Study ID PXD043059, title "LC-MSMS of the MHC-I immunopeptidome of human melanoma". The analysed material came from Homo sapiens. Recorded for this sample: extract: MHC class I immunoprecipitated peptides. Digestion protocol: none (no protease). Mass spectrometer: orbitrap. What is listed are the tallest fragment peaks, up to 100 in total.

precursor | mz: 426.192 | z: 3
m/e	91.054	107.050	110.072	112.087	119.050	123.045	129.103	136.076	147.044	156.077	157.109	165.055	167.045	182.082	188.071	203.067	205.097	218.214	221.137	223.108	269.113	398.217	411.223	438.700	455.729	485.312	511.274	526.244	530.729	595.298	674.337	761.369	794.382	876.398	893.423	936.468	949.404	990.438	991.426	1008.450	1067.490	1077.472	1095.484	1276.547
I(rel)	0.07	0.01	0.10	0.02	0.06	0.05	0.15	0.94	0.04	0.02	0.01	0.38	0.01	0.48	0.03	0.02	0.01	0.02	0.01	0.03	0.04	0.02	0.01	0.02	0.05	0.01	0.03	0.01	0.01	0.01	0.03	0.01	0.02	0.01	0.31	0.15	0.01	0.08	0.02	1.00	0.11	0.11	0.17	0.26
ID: RQRSYSDDSY
Confidence: 90%
Runners-up: none in contention
Modified residues: none
Elemental formula: C52H77N17O21
Cleavages seen: 4 of 9
Protein match: G patch domain-containing protein 8 (GPATCH8, Q9UKJ3)
Residues: 885-894
Observed mass: 1275.554 Da
What each peak is: {"y1": 182.082, "y2": 269.113, "b3++": 221.137, "b7": 893.423, "b8": 1008.450, "b9": 1095.484, "b4-NH3": 511.274, "b5-NH3": 674.337, "b6-NH3": 761.369, "b7-NH3": 876.398, "b7-NH3++": 438.700, "b8-H2O": 990.438, "b8-NH3": 991.426, "b9-H2O": 1077.472, "a9": 1067.490, "p": 1276.547, "int SD": 203.067, "imm R-NH3": 112.087, "imm Y": 136.076}